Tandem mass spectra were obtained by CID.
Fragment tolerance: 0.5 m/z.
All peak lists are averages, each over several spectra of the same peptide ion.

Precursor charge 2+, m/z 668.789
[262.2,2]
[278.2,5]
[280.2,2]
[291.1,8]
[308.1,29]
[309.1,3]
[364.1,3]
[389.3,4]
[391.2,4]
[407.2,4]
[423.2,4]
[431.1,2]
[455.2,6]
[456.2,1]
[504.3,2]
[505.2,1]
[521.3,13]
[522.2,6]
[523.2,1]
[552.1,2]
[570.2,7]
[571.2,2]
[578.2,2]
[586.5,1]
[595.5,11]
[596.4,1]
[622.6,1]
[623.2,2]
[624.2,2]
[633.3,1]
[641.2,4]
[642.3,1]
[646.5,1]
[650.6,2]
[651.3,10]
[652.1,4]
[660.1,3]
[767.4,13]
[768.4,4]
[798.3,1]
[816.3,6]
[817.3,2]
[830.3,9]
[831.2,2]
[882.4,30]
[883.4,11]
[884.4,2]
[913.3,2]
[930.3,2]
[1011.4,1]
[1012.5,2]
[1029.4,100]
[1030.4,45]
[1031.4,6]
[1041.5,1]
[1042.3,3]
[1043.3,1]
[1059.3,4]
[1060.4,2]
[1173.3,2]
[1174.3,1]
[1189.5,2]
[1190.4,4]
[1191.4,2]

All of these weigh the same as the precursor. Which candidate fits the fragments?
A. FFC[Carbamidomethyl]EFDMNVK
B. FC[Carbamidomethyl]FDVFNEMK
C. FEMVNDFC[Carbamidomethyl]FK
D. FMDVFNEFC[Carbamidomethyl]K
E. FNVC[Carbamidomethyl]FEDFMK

B

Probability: 99%
Fragment assignments:
- 278.2: y(2)
- 280.2: a(2)
- 291.1: b(2)-NH3
- 308.1: b(2)
- 389.3: y(3)-H2O
- 407.2: y(3)
- 455.2: b(3)
- 456.2: b(3) isotope
- 521.3: y(4)
- 522.2: y(4) isotope
- 570.2: b(4)
- 571.2: b(4) isotope
- 595.5: y(9)++
- 641.2: a(5)
- 651.3: b(5)-H2O or y(5)-NH3
- 767.4: y(6)
- 768.4: y(6) isotope
- 816.3: b(6)
- 817.3: b(6) isotope
- 882.4: y(7)
- 883.4: y(7) isotope
- 1029.4: y(8)
- 1030.4: y(8) isotope
- 1042.3: b(8)-NH3
- 1043.3: b(8)-NH3 isotope
- 1059.3: b(8)
- 1060.4: b(8) isotope
- 1189.5: y(9)
- 1190.4: b(9)
- 1191.4: b(9) isotope